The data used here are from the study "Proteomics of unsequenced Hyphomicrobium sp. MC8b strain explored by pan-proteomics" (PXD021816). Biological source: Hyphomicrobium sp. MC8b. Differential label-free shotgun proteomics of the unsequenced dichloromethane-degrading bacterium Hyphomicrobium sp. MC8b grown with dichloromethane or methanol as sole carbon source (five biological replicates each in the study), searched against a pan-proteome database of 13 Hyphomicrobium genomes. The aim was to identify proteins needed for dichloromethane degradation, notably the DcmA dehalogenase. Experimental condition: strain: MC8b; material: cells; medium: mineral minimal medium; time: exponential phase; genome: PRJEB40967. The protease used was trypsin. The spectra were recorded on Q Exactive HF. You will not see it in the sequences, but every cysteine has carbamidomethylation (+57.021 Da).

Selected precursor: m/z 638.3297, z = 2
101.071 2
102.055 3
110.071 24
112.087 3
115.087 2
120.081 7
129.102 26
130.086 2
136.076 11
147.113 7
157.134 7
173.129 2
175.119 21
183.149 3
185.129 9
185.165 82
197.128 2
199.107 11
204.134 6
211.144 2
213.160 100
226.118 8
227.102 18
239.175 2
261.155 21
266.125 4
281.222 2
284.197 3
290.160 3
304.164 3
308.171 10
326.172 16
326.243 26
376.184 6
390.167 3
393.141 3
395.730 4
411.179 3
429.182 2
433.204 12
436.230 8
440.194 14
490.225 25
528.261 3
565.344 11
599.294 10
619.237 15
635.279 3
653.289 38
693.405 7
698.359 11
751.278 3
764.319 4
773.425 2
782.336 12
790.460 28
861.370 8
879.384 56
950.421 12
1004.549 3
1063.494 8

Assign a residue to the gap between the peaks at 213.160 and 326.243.
The gap comes to 113.083. The residue that fits is leucine or isoleucine (L/I), residue mass 113.084.

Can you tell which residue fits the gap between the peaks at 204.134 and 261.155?
Observed 57.021, residue mass 57.021, matched to glycine (G).

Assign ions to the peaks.
147.113	y1
204.134	y2
261.155	y3
376.184	y4
433.204	y5
490.225	y6
653.289	y7
782.336	y8
879.384	y9
440.194	y9++
950.421	y10
213.160	b2
326.243	b3
129.102	y1-H2O
130.086	y1-NH3
635.279	y7-H2O
764.319	y8-H2O
861.370	y9-H2O
185.165	a2
157.134	int. LA-CO
185.129	int. LA
199.107	int. PE-CO
227.102	int. PE
284.197	int. VLA
390.167	int. PEY
393.141	int. YGGD
619.237	int. PEYGGD
102.055	Imm-E
136.076	Imm-Y

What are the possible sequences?
LVLAPEYGGDGGK
Posterior probability: 90%
Alternatives: -

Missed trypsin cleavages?
Zero.

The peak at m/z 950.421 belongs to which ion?
The annotation at m/z 950.421 is y10, which stands for the last 10 residues (APEYGGDGGK), charge 1+.

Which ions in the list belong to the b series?
b2 and b3.